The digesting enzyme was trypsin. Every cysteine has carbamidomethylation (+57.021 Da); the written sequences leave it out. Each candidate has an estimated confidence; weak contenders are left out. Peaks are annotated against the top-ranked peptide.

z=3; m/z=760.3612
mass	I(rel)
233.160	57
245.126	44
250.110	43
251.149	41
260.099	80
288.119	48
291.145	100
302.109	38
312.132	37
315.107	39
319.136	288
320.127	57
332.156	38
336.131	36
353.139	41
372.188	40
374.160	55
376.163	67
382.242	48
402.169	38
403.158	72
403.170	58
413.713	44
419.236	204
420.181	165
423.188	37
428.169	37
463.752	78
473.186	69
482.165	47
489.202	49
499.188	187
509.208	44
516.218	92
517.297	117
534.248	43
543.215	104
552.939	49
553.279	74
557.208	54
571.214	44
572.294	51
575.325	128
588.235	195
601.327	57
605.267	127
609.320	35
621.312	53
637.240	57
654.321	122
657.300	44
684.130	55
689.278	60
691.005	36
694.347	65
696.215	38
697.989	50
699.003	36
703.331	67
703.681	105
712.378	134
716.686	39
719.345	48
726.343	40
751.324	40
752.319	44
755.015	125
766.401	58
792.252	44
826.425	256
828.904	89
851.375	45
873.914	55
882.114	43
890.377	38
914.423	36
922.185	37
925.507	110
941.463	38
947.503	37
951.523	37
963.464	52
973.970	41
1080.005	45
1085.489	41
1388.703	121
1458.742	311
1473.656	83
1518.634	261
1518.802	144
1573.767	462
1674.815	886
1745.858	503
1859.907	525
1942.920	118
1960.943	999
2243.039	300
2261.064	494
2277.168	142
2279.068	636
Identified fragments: 419.236 [y3], 575.325 [y5], 712.378 [y6], 826.425 [y7], 413.713 [y7++], 925.507 [y8], 601.327 [y10++], 694.347 [y12++], 1458.742 [y13], 1573.767 [y14], 1674.815 [y15], 1745.858 [y16], 1859.907 [y17], 1960.943 [y18], 654.321 [y18+++], 319.136 [b3], 420.181 [b4], 605.267 [b6], 251.149 [y4-NH3++], 828.904 [y15-H2O++], 1942.920 [y18-H2O], 302.109 [b3-NH3], 402.169 [b4-H2O], 403.158 [b4-NH3], 516.218 [b5-H2O], 588.235 [b6-NH3], 689.278 [b7-NH3], 291.145 [a3], 2279.068 [prec], 245.126 [internal PF], 288.119 [internal ATD]
Sequence: NGFTNATDAADYLVNHGVPFR (confidence 99%)
Modified residues: none; Chemical formula: C101H147N29O32; Theoretical neutral mass: 2278.0767 Da; Mass error: -6.5 ppm; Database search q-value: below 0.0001; Stretches of unproven order: N1-F3, A10-D11, Y12-L13, G17-V18, P19-R21